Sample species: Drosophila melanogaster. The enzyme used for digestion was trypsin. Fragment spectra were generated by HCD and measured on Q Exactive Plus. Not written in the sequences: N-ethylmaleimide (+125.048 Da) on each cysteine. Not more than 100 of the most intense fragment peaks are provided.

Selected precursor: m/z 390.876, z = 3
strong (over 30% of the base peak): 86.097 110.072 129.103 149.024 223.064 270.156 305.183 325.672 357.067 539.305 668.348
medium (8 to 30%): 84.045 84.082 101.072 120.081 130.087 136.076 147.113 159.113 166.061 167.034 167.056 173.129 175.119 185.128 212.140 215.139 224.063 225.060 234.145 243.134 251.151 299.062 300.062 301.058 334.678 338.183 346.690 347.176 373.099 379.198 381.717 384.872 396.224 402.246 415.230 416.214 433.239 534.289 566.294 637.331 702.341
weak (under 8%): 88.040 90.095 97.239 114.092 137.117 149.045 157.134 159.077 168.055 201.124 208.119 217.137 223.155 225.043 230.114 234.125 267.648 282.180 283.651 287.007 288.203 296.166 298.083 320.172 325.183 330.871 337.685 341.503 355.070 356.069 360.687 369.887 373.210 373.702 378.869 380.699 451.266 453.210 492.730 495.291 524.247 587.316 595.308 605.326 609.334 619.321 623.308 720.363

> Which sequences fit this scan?
IHSIN(+0.98)ATQASK (firm)

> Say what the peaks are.
imm. Q-NH3 84.045, imm. K-NH3 84.082, imm. L/I 86.097, imm. Q 101.072, imm. H 110.072, y1-H2O 129.103, y1-NH3 130.087, y1 147.113, y4-H2O^2 208.119, a2 223.155, y2 234.145, b2 251.151, y5^2 267.648, b5^2 283.651, y3 305.183, b3-H2O 320.172, b3 338.183, b7-H2O^2 360.687, precursor-H2O^3 384.872, y4-H2O 415.230, y4-NH3 416.214, y4 433.239, b4 451.266, HSIN(+0.98) internal 453.210, y5 534.289, b5 566.294, y6-H2O 587.316, y6 605.326, a6 609.334, b6-H2O 619.321, b6 637.331, y7-H2O 702.341

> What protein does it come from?
transketolase (Tkt, Q9VHN7), residues 23 to 33.